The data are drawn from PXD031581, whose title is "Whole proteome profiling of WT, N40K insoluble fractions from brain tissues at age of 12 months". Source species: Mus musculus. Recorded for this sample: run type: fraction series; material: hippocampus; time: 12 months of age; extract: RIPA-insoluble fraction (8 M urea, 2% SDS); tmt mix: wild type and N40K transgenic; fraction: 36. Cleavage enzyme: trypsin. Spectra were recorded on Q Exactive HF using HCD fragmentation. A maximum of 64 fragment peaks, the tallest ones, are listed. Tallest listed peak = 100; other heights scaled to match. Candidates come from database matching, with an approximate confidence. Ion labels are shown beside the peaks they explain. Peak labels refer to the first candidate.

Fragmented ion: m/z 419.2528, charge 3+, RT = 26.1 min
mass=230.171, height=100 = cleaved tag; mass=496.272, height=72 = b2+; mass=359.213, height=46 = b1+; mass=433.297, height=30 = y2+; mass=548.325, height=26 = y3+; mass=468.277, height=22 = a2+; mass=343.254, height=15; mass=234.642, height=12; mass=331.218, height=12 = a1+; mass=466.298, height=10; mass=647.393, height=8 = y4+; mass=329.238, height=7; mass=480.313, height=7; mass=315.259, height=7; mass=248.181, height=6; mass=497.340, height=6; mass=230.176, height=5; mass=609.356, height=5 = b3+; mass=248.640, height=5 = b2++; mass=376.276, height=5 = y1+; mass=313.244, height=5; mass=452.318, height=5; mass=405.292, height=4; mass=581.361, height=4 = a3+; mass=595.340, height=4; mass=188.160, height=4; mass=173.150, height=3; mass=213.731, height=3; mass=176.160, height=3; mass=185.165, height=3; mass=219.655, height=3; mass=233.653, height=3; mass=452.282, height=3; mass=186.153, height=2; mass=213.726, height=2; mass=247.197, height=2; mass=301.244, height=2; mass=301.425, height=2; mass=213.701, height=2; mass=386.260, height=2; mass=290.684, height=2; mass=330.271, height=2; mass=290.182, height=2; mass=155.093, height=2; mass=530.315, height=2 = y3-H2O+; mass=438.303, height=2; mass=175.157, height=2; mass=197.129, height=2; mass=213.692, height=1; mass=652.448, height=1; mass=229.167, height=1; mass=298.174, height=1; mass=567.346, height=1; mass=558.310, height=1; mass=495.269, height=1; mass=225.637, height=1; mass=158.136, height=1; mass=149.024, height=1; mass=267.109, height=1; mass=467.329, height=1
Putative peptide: (+229.16)-EHLVDGK(+229.16)
Match confidence: 99%
Alternatives: -
Modified residues: a TMT 6/10/11-plex tag on the N-terminus and a TMT 6/10/11-plex tag on K7
Elemental formula: C50[13C]8H96N12[15N]2O16
Calculated mass: 1254.7338 Da
Error: +2.2 ppm
Cleavages seen: 6 of 6
Protein: Ras-specific guanine nucleotide-releasing factor 2 (Rasgrf2, P70392)
Location: 710-716
Protein's organism: Mus musculus